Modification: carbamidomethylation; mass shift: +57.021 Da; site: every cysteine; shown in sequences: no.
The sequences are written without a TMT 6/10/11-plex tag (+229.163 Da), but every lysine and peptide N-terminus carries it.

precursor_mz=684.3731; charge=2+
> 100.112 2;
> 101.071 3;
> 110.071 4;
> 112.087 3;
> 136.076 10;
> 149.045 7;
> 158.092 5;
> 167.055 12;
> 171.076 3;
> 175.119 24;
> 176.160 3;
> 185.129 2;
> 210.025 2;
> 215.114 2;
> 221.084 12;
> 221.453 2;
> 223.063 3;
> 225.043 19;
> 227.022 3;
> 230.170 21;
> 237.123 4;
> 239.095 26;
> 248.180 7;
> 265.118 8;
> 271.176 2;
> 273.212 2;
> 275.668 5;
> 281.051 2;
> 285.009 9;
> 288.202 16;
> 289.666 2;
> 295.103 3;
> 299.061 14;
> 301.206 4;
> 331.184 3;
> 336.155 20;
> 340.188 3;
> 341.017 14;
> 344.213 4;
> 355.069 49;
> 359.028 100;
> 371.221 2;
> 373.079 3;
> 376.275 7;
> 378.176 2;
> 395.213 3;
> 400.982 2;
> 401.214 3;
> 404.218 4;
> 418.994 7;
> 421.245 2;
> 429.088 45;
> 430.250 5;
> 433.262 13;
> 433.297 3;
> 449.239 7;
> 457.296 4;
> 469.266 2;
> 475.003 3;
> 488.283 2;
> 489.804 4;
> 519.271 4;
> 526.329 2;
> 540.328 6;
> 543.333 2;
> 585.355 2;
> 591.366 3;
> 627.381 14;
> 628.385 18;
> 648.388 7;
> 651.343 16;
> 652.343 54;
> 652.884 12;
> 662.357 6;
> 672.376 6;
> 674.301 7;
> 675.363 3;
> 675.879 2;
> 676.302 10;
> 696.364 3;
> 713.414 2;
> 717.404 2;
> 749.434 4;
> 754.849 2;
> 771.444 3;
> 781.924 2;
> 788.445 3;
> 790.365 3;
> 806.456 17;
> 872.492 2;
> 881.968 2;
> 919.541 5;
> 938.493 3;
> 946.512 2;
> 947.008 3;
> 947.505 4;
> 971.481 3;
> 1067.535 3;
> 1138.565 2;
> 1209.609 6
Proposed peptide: AELEVTTYGR
Posterior probability: 90%
PTMs: only the fixed ones; Elemental formula: C57[13C]4H99N14[15N]O20; Theoretical neutral mass: 1366.7295 Da; Explained intensity: 13%; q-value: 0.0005; Order taken from the database: T7-G9
Labelled peaks:
mz,ion
175.119,y1+
696.364,y6+
938.493,y8+
1067.535,y9+
301.206,b1+
430.250,b2+
543.333,b3+
672.376,b4+
771.444,b5+
872.492,b6+
158.092,y1-NH3+
215.114,y2-NH3+
378.176,y3-NH3+
273.212,a1+
675.363,prec-H2O++
112.087,immonium R-NH3
136.076,immonium Y
230.170,tag ion

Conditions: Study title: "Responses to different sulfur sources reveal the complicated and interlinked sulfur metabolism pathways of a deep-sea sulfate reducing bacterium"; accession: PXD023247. Organism of origin: Oceanidesulfovibrio marinus. Peptides were produced with trypsin as the protease. Instrument = Q Exactive Plus; fragmentation = HCD.